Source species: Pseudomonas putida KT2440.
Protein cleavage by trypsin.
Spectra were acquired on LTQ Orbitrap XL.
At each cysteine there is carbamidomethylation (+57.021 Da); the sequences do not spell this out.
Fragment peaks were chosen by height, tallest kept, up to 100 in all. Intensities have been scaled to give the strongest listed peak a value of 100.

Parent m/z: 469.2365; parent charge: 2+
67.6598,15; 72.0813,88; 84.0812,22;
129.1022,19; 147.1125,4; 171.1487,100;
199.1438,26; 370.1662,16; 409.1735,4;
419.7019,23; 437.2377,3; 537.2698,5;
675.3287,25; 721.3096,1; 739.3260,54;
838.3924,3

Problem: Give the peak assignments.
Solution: 171.1487 [a2], 72.0813 [V immonium], 739.3260 [y6], 199.1438 [b2], 675.3287 [y6-CH4SO], 419.7019 [y7²⁺], 84.0812 [K-NH3 immonium], 129.1022 [y1-H2O], 370.1662 [y6²⁺], 537.2698 [y4], 409.1735 [y3], 147.1125 [y1], 437.2377 [precursor-CH4SO²⁺], 838.3924 [y7], 721.3096 [y6-H2O]

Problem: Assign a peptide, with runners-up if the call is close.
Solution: VVSDKM[+15.9949]DK
Match confidence: firm

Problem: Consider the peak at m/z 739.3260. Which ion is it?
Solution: Ion: y6. m/z: 739.3260. Corresponds to the last 6 residues (SDKMDK), charge 1+.

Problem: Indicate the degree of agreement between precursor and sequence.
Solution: Error in ppm: -0.2 (calculated m/z 469.2366).